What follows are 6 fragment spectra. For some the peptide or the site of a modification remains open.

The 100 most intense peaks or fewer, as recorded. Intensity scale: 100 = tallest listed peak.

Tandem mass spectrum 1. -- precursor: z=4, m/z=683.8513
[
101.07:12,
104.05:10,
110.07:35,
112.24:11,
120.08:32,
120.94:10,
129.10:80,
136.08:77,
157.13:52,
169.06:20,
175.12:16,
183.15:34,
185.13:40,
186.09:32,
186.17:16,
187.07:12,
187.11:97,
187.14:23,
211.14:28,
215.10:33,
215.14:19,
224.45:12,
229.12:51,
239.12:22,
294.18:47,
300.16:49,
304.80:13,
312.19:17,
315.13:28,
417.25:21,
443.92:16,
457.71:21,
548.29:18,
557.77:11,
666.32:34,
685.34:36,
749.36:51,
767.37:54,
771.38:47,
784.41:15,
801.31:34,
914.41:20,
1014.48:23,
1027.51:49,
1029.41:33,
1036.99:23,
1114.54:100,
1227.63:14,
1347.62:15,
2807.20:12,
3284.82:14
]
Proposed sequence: no confident match

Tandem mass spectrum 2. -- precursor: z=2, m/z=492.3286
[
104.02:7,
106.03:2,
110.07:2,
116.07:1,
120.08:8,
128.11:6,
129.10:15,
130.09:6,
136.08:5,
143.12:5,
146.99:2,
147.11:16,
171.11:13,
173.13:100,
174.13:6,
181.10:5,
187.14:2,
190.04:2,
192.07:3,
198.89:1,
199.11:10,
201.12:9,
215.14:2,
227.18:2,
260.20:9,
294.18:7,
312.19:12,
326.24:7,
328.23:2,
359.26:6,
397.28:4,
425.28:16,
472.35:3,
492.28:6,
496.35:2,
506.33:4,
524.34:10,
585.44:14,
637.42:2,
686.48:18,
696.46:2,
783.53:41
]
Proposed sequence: SIPTLLVLK
Probability: 99%
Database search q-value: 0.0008 | Protein: Thioredoxin (trxA, P14949)
Labelled peaks:
ion	m/z
y1+	147.11
y2+	260.20
y3+	359.26
y4+	472.35
y5+	585.44
y6+	686.48
y7+	783.53
b2+	201.12
y1-H2O+	129.10
y1-NH3+	130.09
a2+	173.13
PT-CO internal	171.11
PT-H2O internal	181.10
TL-CO internal	187.14
PT internal	199.11
TL internal	215.14
LL internal	227.18
IPT-H2O internal	294.18
IPT internal	312.19
LLV internal	326.24
TLL internal	328.23
IPTL internal	425.28
PTLLV internal	524.34
a2+ iso1	174.13

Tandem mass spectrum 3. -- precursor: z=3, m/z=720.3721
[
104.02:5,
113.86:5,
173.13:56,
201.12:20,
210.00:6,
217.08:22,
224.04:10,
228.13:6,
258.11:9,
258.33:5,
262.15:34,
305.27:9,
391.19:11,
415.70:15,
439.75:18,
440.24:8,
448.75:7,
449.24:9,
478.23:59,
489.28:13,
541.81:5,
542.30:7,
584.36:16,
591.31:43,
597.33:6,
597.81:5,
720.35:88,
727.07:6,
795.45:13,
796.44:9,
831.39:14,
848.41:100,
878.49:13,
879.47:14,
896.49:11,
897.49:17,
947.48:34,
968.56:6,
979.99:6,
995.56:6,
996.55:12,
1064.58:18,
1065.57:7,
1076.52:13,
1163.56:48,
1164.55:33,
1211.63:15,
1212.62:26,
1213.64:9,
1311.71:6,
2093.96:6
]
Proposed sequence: SLLRNPN[Deamidated]TVSEVQELSESR
Probability: 45%
Alternative assignments: SLLRNPNTVSEVQELSESR at M+1 (40%)
The extra dalton could be deamidation or an isotope peak.
Protein: 2-oxoglutarate dehydrogenase E1 component (odhA, P23129)
Labelled peaks under the best match:
ion	m/z
y2+	262.15
y3+	391.19
y4+	478.23
y5+	591.31
y7+	848.41
y8+	947.48
y9+	1076.52
y10+	1163.56
y17++	979.99
b2+	201.12
b5+	584.36
b7+	796.44
b8+	897.49
b8++	449.24
b9+	996.55
b10++	542.30
b11+	1212.62
b12+	1311.71
y7-NH3+	831.39
y7-H2O++	415.70
b8-H2O+	879.47
b8-H2O++	440.24
b11-H2O++	597.81
a2+	173.13
a9+	968.56
N[Deamidated]T internal	217.08
VQ internal	228.13
QE internal	258.11

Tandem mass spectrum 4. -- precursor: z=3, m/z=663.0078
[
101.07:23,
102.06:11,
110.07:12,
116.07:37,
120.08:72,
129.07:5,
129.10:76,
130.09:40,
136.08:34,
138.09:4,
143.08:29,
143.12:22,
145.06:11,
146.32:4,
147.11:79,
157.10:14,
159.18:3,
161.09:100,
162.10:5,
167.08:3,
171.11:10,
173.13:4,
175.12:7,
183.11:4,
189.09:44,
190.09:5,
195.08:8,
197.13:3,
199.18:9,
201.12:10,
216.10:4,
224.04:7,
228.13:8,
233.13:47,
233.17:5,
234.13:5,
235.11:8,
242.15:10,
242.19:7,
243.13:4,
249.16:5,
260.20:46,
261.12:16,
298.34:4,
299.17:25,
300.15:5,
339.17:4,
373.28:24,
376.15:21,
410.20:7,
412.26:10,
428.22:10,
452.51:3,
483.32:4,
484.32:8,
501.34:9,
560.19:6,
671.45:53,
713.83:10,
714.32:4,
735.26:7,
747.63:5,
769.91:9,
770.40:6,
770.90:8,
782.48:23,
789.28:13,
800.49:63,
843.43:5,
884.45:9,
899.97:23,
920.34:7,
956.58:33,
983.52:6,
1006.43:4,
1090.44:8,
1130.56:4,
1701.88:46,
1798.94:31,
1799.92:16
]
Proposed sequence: TSPYDFQGLGVEGLQILK with a sodium ion in place of a proton (+21.982 Da); the site is not settled
Probability: 90%
Protein: Protein AroA(G) (aroA, P39912)
Labelled peaks:
ion	m/z
y1+	147.11
y2+	260.20
y3+	373.28
y4+	501.34
y6+	671.45
y7+	800.49
y9+	956.58
y14++	769.91
y15+	1701.88
y16+	1798.94
y16++	899.97
b2+	189.09
y1-H2O+	129.10
y1-NH3+	130.09
y2-H2O+	242.19
y4-NH3+	484.32
y7-H2O+	782.48
a2+	161.09
GL-CO internal	143.12
GV internal	157.10
GL internal	171.11
GLG internal	228.13
PY-CO internal	233.13
LQ internal	242.15
PY internal	261.12
QGL internal	299.17
EGL internal	300.15
GLQI internal	412.26
EGLQ internal	428.22
imm(Q)	101.07
imm(E)	102.06
imm(F)	120.08
imm(Y)	136.08
a2+ iso1	162.10
b2+ iso1	190.09
PY-CO internal iso1	234.13

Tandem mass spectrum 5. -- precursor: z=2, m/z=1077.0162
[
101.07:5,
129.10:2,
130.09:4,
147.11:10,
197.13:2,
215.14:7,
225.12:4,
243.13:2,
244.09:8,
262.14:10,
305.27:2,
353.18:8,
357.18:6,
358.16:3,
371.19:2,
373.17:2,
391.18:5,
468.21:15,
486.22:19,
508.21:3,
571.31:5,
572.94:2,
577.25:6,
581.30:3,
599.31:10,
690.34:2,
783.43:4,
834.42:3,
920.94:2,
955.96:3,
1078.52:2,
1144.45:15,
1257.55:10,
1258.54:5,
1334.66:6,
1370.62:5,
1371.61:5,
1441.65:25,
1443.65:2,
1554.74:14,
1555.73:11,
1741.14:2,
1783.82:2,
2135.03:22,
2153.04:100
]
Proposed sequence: ELQDIIAILGMDELGEEDK with a sodium ion in place of a proton (+21.982 Da) (unlocalised)
Probability: 90%
Protein: ATP synthase subunit beta (atpD, P37809)
Labelled peaks:
ion	m/z
y1+	147.11
y2+	262.14
y3+	391.18
y5+	577.25
y6+	690.34
y10+	1144.45
y11+	1257.55
y12+	1370.62
y13+	1441.65
y14+	1554.74
y15++	834.42
y17++	955.96
b2+	243.13
b3+	371.19
b4+	486.22
b5+	599.31
b7+	783.43
b12+	1334.66
y1-H2O+	129.10
y1-NH3+	130.09
y3-H2O+	373.17
b2-H2O+	225.12
b3-H2O+	353.18
b4-H2O+	468.21
b5-H2O+	581.30
a2+	215.14
a5+	571.31
precursor+	2153.04
QD internal	244.09
LQD internal	357.18
imm(Q)	101.07

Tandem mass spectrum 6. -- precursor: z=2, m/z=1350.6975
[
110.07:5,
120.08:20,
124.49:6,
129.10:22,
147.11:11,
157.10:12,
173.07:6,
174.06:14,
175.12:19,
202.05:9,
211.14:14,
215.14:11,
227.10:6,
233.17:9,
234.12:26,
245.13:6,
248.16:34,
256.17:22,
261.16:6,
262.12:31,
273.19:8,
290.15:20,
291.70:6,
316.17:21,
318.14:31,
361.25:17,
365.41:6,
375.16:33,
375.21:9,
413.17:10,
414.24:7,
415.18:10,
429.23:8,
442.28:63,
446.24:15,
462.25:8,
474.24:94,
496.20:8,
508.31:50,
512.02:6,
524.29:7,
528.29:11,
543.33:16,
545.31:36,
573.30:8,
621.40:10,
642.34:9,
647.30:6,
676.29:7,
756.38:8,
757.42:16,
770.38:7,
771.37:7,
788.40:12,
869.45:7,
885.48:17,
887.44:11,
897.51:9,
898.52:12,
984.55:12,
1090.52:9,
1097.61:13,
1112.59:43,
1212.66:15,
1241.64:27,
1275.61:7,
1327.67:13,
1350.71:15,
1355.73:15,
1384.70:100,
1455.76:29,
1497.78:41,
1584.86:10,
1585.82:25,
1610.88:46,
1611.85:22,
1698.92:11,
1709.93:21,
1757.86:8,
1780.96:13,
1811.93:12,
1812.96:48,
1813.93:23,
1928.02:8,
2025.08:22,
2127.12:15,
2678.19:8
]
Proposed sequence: NFIGDEPFAVLLGDDIVQAE[Methyl]TPGLR
Probability: 90%
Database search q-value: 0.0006 | Protein: UTP--glucose-1-phosphate uridylyltransferase (gtaB, Q05852)
Labelled peaks:
ion	m/z
y1+	175.12
y4+	442.28
y5+	543.33
y7+	757.42
y8+	885.48
y9+	984.55
y11+	1212.66
y12+	1327.67
y13+	1384.70
y14+	1497.78
y15+	1610.88
y16+	1709.93
y17+	1780.96
y18+	1928.02
y19+	2025.08
b2+	262.12
b6+	676.29
b10+	1090.52
a2+	234.12
PFA internal	316.17
IGDE internal	415.18
imm(F)	120.08

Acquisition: The sample was obtained from Bacillus subtilis subsp. subtilis str. 168. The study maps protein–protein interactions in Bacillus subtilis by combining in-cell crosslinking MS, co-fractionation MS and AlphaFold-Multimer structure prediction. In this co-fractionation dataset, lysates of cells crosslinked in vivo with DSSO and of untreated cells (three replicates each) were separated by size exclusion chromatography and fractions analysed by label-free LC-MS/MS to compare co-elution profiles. Enzyme: trypsin. Spectra from Q Exactive.